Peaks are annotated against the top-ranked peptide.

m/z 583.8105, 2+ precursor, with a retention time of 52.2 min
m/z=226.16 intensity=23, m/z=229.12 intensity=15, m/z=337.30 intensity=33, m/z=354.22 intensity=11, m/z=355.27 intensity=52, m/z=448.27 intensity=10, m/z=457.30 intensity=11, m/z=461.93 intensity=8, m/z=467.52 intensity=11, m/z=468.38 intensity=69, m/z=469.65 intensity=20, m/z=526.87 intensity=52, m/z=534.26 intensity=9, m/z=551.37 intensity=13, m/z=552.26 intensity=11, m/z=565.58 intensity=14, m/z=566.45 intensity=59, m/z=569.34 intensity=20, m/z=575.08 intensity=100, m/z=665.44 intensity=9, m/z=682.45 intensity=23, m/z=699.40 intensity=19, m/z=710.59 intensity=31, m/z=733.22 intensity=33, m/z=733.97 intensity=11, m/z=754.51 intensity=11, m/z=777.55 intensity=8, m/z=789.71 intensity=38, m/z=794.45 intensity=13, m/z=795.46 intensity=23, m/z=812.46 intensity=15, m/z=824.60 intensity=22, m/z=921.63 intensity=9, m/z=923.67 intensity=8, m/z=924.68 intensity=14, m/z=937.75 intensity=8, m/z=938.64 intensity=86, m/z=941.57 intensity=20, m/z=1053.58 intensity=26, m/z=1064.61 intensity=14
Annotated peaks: {"y(2)": 226.16, "y(3)": 355.27, "y(4)": 468.38, "y(6)": 710.59, "y(7)": 824.60, "y(8)": 938.64, "y(9)": 1053.58, "b(2)": 229.12, "b(4)": 457.30, "b(6)": 699.40, "b(7)": 812.46, "b(8)": 941.57, "y(3)-18": 337.30, "y(8)-17": 921.63, "b(5)-17": 569.34, "b(6)-17": 682.45, "b(7)-18": 794.45, "b(7)-17": 795.46, "prec-18^2": 575.08}
Interpretation: LDNNEIIEAK[+8.0142]
Assignment confidence: firm
Other candidates: -
Calculated mass: 1165.6070 Da
Mass error: -0.5 ppm
Bonds covered: 7 of 9
From protein: Small ribosomal subunit protein bS1 (rpsA, Q99U14)
Taxon: Staphylococcus aureus
Observed mass: 1165.606 Da
Order not fixed by the main ion series: E5-I6, A9-K10

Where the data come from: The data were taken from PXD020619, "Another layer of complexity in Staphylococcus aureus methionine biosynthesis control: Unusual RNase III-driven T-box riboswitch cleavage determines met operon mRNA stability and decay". Derived from Staphylococcus aureus subsp. aureus str. Newman. The sample was digested using trypsin. Which fragmentation method? CID. Low-resolution MS/MS; allow 0.5 m/z on fragment masses.